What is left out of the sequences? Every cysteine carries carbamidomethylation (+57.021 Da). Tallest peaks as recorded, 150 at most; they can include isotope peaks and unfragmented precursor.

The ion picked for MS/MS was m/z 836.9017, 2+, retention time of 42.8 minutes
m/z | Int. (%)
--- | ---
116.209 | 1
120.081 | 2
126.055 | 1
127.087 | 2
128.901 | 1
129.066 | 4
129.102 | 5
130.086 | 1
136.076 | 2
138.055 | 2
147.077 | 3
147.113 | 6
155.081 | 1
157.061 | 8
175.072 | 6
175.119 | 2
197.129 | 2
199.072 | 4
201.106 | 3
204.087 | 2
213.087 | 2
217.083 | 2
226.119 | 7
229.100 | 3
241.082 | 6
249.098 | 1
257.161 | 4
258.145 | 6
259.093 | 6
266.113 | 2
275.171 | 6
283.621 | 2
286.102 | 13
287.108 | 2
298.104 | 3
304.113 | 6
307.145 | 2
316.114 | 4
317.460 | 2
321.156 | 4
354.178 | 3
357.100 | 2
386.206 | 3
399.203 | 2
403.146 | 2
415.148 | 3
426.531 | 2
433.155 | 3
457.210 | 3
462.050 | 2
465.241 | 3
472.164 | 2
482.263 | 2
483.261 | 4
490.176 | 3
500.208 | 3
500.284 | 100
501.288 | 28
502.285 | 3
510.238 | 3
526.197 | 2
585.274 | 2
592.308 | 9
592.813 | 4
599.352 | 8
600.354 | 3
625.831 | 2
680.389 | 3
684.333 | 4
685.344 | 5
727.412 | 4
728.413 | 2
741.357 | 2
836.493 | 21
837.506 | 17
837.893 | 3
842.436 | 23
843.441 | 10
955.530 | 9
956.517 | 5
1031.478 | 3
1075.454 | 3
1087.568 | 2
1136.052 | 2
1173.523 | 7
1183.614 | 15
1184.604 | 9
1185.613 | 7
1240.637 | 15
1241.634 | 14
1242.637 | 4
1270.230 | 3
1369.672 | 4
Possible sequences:
#1 SSEEGPMLDQVPQQK 0.99
Elemental formula: C69H113N19O27S; Error: +6.8 ppm; Intensity explained: 74%; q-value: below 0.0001; Residues the ladder does not order: P6-M7, P12-Q13
Peak identities: 127.087 internal GP-CO; 129.102 y1-H2O; 130.086 y1-NH3; 147.077 a2; 147.113 y1; 155.081 internal GP; 157.061 b2-H2O; 175.072 b2; 197.129 internal VP; 199.072 internal SE-H2O; 201.106 internal PM-CO; 217.083 internal SE; 226.119 internal PQ; 229.100 internal PM; 241.082 internal EE-H2O; 257.161 y2-H2O; 258.145 y2-NH3; 259.093 internal EE; 275.171 y2; 286.102 b3-H2O; 287.108 b3-H2O M+1; 298.104 internal EEG-H2O; 304.113 b3; 316.114 internal EEG; 354.178 internal PQQ; 386.206 y3-NH3; 403.146 internal SEEG; 415.148 b4-H2O; 433.155 b4; 457.210 internal PMLD; 472.164 b5-H2O; 483.261 y4-NH3; 490.176 b5; 500.284 y4; 501.288 y4 M+1; 585.274 internal PMLDQ; 592.308 y10²⁺; 592.813 y10²⁺ M+1; 599.352 y5; 600.354 y5 M+1; 685.344 y12²⁺; 727.412 y6; 728.413 y6 M+1; 741.357 y13-NH3²⁺; 842.436 y7; 843.441 y7 M+1; 955.530 y8; 1173.523 b11; 1183.614 y10; 1240.637 y11; 1241.634 y11 M+1; 1242.637 y11 M+2; 1369.672 y12

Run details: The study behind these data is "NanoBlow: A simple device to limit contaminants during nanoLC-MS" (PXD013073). The sample is from Mus musculus. Whole mouse brain lysed in SDC, reduced/alkylated, trypsin digested, HLB-SPE cleanup; Easy-nLC 1000 with 7 cm C18-AQ column, 12 or 120 min gradients, Q Exactive positive mode, top-15 DDA HCD. Conditions of this sample: material: brain tryptic digest; dose: 100 ng peptide injected. Cleavage enzyme: trypsin. Which instrument and fragmentation? Q Exactive and HCD.